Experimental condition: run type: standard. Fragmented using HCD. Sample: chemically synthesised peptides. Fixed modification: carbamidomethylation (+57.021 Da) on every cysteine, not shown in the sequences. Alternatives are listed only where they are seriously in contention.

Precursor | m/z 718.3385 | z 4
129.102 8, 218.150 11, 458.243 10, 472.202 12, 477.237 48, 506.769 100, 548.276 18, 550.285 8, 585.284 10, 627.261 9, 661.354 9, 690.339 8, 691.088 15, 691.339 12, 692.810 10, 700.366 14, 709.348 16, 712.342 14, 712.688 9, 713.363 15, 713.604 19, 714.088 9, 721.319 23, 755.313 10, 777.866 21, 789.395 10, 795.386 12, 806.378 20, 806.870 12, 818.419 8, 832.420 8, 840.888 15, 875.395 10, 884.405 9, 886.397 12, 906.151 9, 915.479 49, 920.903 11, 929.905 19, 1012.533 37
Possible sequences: {"GTHEMAGASGDKELGLGCSPPAETLADAK": 0.90}
Mods: only the fixed ones
Calculated mass: 2869.3222 Da
Precursor mass error: +0.9 ppm
Share of listed intensity explained: 55%
Cleavages seen: 11 of 28
Annotation:
- 129.10: y1-H2O
- 218.15: y2
- 458.24: y9^2
- 506.77: y10^2
- 550.29: y11^2
- 627.26: b6
- 692.81: b14^2
- 714.09: prec-NH3^4
- 721.32: b15^2
- 755.31: b8
- 777.87: b16^2
- 806.38: b17^2
- 818.42: y8
- 886.40: b18^2
- 915.48: y9
- 920.90: b19-H2O^2
- 929.91: b19^2
- 1012.53: y10